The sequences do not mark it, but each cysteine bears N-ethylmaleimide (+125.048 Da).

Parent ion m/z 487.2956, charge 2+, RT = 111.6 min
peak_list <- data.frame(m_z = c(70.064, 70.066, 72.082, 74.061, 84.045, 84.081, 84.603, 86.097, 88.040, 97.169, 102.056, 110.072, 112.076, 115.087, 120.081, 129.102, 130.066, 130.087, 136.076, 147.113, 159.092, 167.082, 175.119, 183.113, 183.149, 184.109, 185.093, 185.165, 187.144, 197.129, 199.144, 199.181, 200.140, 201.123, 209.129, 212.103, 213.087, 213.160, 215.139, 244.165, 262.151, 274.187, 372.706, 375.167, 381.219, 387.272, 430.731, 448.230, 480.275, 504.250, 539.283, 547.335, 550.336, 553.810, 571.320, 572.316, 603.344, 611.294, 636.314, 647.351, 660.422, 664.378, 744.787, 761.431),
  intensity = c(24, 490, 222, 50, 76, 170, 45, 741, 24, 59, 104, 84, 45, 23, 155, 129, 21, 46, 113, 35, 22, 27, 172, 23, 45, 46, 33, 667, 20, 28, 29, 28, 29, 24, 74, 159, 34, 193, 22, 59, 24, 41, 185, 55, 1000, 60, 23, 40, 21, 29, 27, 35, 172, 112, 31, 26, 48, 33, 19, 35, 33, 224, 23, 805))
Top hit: LVPNYLVR
Confidence: 0.99
Molecular formula: C46H76N12O11; Explained intensity: 72%; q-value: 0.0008; Order not shown by the fragments: L1-V2
Matched peaks: immonium P 70.066; immonium V 72.082; immonium L/I 86.097; immonium Y 136.076; y1 175.119; internal PN-CO 184.109; a2 185.165; internal VP 197.129; internal PN 212.103; b2 213.160; y2 274.187; y6-NH3^2 372.706; internal PNY 375.167; y6^2 381.219; y3 387.272; y4 550.336; y5-NH3 647.351; y5 664.378; y6 761.431

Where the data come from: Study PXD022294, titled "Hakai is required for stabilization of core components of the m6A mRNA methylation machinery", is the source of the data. organism=Drosophila melanogaster. For digestion, trypsin was used. Acquired on Q Exactive Plus with HCD.